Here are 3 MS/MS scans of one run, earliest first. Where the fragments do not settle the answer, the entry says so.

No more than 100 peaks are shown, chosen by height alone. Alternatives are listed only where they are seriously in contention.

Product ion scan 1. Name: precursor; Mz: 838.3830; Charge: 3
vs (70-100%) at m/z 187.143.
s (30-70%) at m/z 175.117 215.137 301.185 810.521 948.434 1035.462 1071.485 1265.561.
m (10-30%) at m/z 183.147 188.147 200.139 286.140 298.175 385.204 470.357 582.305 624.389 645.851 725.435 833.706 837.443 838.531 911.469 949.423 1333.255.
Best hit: TITLQVM[Oxidation]DDSKNDSPNGMTWSR selected as M+1 [weak]
Ions assigned: 187.143 a2, 215.137 b2, 948.434 y8, 175.117 y1, 1035.462 y9, 298.175 b3-H2O, 188.147 a2 M+1

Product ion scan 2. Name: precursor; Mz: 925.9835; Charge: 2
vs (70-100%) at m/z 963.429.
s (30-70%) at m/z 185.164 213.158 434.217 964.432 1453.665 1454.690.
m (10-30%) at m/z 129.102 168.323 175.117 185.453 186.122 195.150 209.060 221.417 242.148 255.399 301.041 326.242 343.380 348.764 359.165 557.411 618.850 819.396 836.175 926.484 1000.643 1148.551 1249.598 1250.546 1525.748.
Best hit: LVIAGFTGKPYGPDQMR selected as M+1 [very strong]
Formula: C84H132N22O23S; Calculated monoisotopic mass: 1848.9556 Da; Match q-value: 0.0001; Species: Nitrospira moscoviensis
Ions assigned: 963.429 y8, 213.158 b2, 964.432 y8 M+1, 185.164 a2, 434.217 y3, 1453.665 y13, 1249.598 y11, 1148.551 y10, 819.396 y15++, 326.242 b3, 175.117 y1, 242.148 IAG internal, 186.122 GK internal, 195.150 b2-H2O

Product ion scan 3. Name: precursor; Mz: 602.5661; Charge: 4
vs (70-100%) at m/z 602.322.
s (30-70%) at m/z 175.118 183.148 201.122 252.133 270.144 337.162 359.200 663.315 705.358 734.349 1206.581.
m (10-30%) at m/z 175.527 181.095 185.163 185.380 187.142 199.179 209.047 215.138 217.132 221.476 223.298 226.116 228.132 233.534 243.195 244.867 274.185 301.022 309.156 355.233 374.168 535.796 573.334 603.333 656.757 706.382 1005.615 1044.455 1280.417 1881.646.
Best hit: GAHAPGTLLPTAIPFEVAMEEVR selected as M+1 [strong]
Formula: C108H172N28O32S; Calculated monoisotopic mass: 2405.2413 Da; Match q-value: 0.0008; Species: Nitrospira moscoviensis
Ions assigned: 175.118 y1, 252.133 PTA-H2O internal, 270.144 PTA internal, 1206.581 y10, 663.315 y5, 337.162 b4, 734.349 y6, 705.358 b8, 274.185 y2, 226.116 APG internal, 374.168 PFE internal

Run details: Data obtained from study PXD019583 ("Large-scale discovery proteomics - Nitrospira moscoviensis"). Biological source: Nitrospira moscoviensis. The sample: run type: fraction series; strain: M-1; genome: NZ_CP011801.1; material: cells; medium: NOB mineral salts medium with nitrite; setting: membrane bioreactor, steady state; extract: soluble protein fraction, high pH reversed-phase fractionated; fraction: high pH fraction 6. Proteins were subjected to digestion with trypsin. For these measurements the instrument was Q Exactive.